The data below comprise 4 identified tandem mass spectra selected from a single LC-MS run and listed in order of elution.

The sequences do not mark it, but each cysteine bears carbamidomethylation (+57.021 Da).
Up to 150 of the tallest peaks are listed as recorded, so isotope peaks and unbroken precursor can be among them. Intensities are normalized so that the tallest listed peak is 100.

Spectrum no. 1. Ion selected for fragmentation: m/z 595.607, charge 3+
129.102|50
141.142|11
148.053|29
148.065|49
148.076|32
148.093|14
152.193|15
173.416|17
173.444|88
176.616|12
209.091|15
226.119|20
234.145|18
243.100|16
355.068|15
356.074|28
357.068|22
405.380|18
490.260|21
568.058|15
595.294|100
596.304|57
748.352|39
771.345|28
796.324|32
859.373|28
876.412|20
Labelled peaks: y2 +SK at 234.15; y5 +GAQ at 490.26; y7 +EE at 748.35; y8 +Q at 876.41; y14++ at 771.35; b7 at 796.32; y1-H2O at 129.10; y8-NH3 at 859.37; b2-H2O at 226.12
Putative IDs: {"DKDQGDHIQEEGAQSK": 0.90}
Calculated monoisotopic mass: 1783.7973 Da; Intensity explained: 32%; Taxon: Mus musculus; Measured neutral mass: 1783.799 Da

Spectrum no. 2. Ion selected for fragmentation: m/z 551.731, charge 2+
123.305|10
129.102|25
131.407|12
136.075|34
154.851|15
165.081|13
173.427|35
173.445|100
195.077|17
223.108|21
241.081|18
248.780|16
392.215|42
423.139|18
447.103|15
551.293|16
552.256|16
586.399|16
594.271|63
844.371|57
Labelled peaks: y4 at 392.22; y6 +SD at 594.27; y8 +SY at 844.37; y1-H2O at 129.10; b2-H2O at 241.08; Y immonium at 136.08
Putative IDs: {"EESYSDSGTK": 0.90}
Calculated monoisotopic mass: 1101.4462 Da; Intensity explained: 43%; Taxon: Mus musculus; Measured neutral mass: 1101.447 Da

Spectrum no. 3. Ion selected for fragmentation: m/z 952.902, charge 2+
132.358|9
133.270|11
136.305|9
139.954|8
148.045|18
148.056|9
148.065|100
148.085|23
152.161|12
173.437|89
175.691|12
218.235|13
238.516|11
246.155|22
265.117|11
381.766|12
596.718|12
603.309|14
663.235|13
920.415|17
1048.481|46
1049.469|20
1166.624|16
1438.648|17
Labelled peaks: y2 +AR at 246.16; y5 +EID at 603.31; y8 +DMA at 920.42; y10 +GA at 1048.48; y13 +DFQ at 1438.65; a2 at 265.12
Putative IDs: {"EYSSDFQGADMAEIDAR": 0.90}
Calculated monoisotopic mass: 1903.7894 Da; Intensity explained: 24%; Taxon: Mus musculus; Measured neutral mass: 1903.789 Da

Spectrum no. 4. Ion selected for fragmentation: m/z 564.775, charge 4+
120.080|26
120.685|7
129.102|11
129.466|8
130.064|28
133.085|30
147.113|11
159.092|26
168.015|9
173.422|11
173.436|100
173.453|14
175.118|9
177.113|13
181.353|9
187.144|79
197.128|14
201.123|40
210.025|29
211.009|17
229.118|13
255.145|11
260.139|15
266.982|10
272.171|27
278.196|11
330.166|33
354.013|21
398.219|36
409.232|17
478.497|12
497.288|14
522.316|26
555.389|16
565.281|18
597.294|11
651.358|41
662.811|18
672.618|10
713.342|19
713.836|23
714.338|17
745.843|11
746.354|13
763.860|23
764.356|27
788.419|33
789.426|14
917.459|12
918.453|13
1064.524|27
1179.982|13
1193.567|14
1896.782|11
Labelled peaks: y1 +R at 175.12; y2 +P at 272.17; y3 +H at 409.23; y4 +L at 522.32; y5 +E at 651.36; y6 +H at 788.42; y7 +E at 917.46; y8 +F at 1064.52; y9 +E at 1193.57; y9++ at 597.29; y10++ +M at 662.81; y11++ +T at 713.34; y12++ +T at 763.86; b3 +TLD at 330.17; y2-NH3 at 255.15; b2-H2O at 197.13; a2 at 187.14; int. LD-CO at 201.12; int. LD at 229.12; F immonium at 120.08; W immonium at 159.09; y12++ iso1 at 764.36; y6 iso1 at 789.43
Putative IDs: {"TLDITWTTMEFEHELHPR": 0.99}
Calculated monoisotopic mass: 2255.0681 Da; Intensity explained: 50%; Taxon: Mus musculus; Measured neutral mass: 2255.071 Da

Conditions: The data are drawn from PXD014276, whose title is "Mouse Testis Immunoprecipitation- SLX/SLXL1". Sample organism: Mus musculus. Immunoprecipitation of SLX/SLXL1 from mouse testis lysate followed by mass spectrometry. Testes from wild type, Slx knockout, Slxl1 knockout and double knockout males were compared to identify interacting proteins. Sample conditions: material: testis lysate; treatment: SLX/SLXL1 antibody immunoprecipitation. The sample was digested using trypsin. The method of fragmentation was HCD.